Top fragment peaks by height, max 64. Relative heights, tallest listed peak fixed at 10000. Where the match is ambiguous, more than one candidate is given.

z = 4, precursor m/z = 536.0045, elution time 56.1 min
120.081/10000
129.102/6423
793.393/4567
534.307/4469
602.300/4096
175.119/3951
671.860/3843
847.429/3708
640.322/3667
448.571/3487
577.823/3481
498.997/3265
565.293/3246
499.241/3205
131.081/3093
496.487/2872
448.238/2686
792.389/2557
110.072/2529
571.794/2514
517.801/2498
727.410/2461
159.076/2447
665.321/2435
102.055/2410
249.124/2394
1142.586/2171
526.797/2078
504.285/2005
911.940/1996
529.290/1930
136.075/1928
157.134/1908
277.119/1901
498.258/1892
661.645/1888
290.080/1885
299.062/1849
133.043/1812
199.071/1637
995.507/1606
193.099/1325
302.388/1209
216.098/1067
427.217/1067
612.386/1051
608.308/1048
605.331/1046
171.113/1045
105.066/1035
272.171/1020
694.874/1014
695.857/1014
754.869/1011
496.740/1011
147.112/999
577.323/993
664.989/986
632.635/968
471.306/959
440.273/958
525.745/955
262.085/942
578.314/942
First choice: ASC[Carbamidomethyl]ESDVLHFTSTTTSKNR
Confidence: 99%
PTMs: carbamidomethylation on C3 | Calculated mass: 2139.9855 Da | Error: +1.6 ppm | Protein: Insulin-like growth factor 1 receptor (IGF1R, P08069) | Position in protein: 486-504 | Species: Homo sapiens | Measured neutral mass: 2139.989 Da | Residues the ladder does not order: A1-S2, S5-L8, T11-T14, S16-N18
Peaks accounted for: 102.06 is imm E | 110.07 is imm H | 120.08 is imm F | 131.08 is a2 | 133.04 is imm C(cam) | 159.08 is b2 | 175.12 is y1 | 427.22 is y11^3 | 496.49 is y17^4 | 496.74 is y17^4 M+1 | 498.26 is y9^2 | 504.29 is y4 | 565.29 is y15^3 | 571.79 is y10^2 | 605.33 is y5 | 608.31 is y16^3 | 640.32 is y11^2 | 661.65 is y17^3 | 847.43 is y15^2 | 911.94 is y16^2 | 995.51 is y9 | 1142.59 is y10

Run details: The sample analysed here came from Homo sapiens. Recorded for this sample: material: cultured breast cancer cells. The proteins were cleaved with trypsin. Fragmented by HCD.